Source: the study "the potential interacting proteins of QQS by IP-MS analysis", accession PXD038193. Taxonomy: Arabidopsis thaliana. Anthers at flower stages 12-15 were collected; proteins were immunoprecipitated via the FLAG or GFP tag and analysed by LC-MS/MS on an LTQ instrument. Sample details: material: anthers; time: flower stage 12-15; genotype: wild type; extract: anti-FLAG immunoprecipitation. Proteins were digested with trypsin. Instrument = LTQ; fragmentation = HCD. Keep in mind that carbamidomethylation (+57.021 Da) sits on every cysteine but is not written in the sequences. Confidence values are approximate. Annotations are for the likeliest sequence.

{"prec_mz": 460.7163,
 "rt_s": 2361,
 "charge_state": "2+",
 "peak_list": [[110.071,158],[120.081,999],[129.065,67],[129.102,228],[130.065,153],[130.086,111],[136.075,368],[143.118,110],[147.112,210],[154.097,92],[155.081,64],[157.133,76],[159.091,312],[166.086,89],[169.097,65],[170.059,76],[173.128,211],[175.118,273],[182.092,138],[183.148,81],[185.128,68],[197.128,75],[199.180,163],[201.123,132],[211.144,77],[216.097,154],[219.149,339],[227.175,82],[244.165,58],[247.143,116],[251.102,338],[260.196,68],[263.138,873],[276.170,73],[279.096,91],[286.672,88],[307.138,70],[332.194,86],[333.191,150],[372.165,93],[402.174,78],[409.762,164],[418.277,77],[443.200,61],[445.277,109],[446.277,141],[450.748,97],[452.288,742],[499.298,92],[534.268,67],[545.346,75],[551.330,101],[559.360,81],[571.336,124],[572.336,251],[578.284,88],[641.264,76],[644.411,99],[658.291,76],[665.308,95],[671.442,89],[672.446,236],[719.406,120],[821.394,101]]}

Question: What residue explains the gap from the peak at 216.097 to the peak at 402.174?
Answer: The peaks are 186.077 apart, matching tryptophan (W) with residue mass 186.079.

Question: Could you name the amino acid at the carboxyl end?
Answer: The residue is phenylalanine (F).

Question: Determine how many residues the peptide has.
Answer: Its length is 8 residues.

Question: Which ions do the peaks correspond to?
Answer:
Imm-F	120.081
Imm-W	159.091
y1	166.086
b2	216.097
y2	263.138
internal-NWA	372.165
b3	402.174
internal-WANA	443.200
b6-NH3	641.264
b6	658.291

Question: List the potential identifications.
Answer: TNWANAPF [highly likely]

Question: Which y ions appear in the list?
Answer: y1 and y2.

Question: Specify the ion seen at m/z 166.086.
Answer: For m/z 166.086, the assignment is y1: the last residue (F), charge 1+.

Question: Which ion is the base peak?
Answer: Ion: Imm-F. m/z: 120.081. Corresponds to the immonium ion of phenylalanine.

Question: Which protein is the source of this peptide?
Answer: Xyloglucan endotransglucosylase/hydrolase protein 4 (XTH4, Q39099), residues 212 to 219 (other genes whose proteins hold it: 1).